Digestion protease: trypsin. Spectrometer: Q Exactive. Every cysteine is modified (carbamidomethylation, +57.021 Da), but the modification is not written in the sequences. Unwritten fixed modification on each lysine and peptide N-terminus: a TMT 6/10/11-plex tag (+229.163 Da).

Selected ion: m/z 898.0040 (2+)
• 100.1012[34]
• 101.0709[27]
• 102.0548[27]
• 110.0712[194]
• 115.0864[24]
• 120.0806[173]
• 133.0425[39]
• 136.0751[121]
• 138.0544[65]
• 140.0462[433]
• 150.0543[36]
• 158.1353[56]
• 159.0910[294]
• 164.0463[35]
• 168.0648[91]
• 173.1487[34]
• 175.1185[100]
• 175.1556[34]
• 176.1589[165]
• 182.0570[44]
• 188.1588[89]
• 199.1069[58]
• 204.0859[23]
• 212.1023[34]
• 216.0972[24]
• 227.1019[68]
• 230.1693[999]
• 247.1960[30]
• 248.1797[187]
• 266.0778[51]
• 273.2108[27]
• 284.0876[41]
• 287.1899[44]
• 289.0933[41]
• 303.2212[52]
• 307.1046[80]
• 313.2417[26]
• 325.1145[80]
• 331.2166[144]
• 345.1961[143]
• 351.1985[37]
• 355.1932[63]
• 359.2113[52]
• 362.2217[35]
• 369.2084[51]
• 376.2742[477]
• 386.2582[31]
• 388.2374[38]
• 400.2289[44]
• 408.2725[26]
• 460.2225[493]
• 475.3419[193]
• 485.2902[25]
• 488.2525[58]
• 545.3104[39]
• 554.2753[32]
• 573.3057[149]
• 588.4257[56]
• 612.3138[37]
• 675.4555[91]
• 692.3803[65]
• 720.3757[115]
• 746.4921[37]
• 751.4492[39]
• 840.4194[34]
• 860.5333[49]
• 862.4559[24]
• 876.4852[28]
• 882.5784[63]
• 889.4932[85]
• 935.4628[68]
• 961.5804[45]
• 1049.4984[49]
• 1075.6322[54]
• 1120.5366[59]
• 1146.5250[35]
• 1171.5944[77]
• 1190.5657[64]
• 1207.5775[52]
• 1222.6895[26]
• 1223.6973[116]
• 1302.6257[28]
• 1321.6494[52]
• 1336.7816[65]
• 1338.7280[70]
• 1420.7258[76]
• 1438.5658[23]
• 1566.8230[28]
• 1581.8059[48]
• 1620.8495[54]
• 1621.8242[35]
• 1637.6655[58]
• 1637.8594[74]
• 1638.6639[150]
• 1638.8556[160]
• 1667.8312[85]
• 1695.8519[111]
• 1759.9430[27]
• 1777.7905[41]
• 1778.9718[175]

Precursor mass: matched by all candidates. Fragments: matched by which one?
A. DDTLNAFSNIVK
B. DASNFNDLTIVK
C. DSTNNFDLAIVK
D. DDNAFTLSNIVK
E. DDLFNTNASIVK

E = DDLFNTNASIVK. For the b and y ions, the match counts are 6 for A, 5 for B, 5 for C, 6 for D and 17 for E.

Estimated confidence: 0.99
Peak labels: F immonium at 120.08; tag ion at 230.17; b_1 at 345.20; y_1 at 376.27; b_2 at 460.22; y_2 at 475.34; a_3 at 545.31; b_3 at 573.31; y_3 at 588.43; y_4 at 675.46; a_4 at 692.38; b_4 at 720.38; y_5 at 746.49; y_6 at 860.53; precursor-NH3++ at 889.49; b_6 at 935.46; y_7 at 961.58; b_7 at 1049.50; y_8 at 1075.63; b_8 at 1120.54; b_9 at 1207.58; y_9 at 1222.69